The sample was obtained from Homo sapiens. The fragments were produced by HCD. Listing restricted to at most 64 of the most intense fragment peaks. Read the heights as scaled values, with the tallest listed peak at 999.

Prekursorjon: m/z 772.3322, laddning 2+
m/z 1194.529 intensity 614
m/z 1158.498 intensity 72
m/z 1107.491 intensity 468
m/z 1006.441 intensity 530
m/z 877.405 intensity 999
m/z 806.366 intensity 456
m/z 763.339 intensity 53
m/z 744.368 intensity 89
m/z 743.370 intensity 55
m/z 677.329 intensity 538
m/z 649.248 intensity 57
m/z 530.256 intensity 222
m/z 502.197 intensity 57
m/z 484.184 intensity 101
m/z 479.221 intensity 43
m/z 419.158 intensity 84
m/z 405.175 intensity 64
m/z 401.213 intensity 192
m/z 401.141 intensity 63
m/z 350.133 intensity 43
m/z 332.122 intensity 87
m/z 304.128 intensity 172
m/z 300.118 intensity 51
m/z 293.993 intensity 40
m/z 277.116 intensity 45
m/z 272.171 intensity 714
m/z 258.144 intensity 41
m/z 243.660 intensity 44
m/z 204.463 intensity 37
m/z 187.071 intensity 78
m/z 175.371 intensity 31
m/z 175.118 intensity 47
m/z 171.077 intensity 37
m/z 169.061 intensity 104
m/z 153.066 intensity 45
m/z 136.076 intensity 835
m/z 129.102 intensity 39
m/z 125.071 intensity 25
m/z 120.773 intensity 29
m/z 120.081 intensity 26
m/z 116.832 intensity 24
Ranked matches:
1. Q(+0.98)GYSTEAEFEEPR (confidence 99%)
Formula: C66H94N16O27 | Calculated mass: 1542.6474 Da | Precursor error: +1.6 ppm | Cleavages seen: 11 of 12 | Protein's organism: Homo sapiens
Peak annotations: 175.118 y1, 272.171 y2, 401.213 y3, 530.256 y4, 677.329 y5, 806.366 y6, 877.405 y7, 1006.441 y8, 1107.491 y9, 1194.529 y10, 187.071 b2, 350.133 b3, 169.061 b2-H2O, 332.122 b3-H2O, 419.158 b4-H2O, 649.248 b6-H2O, 277.116 EF internal, 120.081 imm. F, 136.076 imm. Y